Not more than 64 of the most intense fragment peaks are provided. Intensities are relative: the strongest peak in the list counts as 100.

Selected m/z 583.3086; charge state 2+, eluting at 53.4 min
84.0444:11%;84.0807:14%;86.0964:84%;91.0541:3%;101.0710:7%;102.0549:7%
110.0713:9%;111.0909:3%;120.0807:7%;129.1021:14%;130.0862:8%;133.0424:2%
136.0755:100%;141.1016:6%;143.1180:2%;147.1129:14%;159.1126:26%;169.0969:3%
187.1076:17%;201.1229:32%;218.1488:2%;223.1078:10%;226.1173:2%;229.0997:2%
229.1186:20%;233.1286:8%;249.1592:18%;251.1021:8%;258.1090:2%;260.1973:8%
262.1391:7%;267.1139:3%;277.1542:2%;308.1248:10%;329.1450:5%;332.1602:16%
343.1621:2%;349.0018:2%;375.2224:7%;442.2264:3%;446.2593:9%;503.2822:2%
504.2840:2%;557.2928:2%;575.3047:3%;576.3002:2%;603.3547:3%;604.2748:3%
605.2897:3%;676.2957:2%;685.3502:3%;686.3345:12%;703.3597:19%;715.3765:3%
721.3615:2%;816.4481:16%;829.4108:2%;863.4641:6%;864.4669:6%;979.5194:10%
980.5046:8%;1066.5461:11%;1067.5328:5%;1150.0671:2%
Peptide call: VSYIQEALDK
Confidence in the match: almost certain, 99%
Mods: none; Elemental formula: C52H84N12O18; Theoretical neutral mass: 1164.6027 Da; Cleavages seen: 9 of 9; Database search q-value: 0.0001; Precursor neutral mass: 1164.603 Da; Stretches of unproven order: none
Fragment matches: E-H2O immonium = 84.0444; K-NH3 immonium = 84.0807; L/I immonium = 86.0964; Q immonium = 101.0710; E immonium = 102.0549; y1-H2O = 129.1021; y1-NH3 = 130.0862; Y immonium = 136.0755; y1 = 147.1129; a2 = 159.1126; b2-H2O = 169.0969; b2 = 187.1076; LD-CO internal = 201.1229; SY-CO internal = 223.1078; LD internal = 229.1186; YI-CO internal = 249.1592; SY internal = 251.1021; QE internal = 258.1090; y2 = 262.1391; YI internal = 277.1542; QEA internal = 329.1450; b3-H2O = 332.1602; y3 = 375.2224; IQEA internal = 442.2264; y4 = 446.2593; y5-H2O = 557.2928; y5 = 575.3047; y6-H2O = 685.3502; y6-NH3 = 686.3345; y6 = 703.3597; y7 = 816.4481; y8 = 979.5194; y9 = 1066.5461

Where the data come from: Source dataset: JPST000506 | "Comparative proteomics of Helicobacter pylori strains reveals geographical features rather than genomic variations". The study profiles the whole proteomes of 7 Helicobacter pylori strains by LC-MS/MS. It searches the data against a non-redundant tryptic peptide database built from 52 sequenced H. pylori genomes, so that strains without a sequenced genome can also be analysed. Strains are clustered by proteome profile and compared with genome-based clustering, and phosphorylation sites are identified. The sample: organism: Helicobacter pylori. The proteins had been digested by trypsin.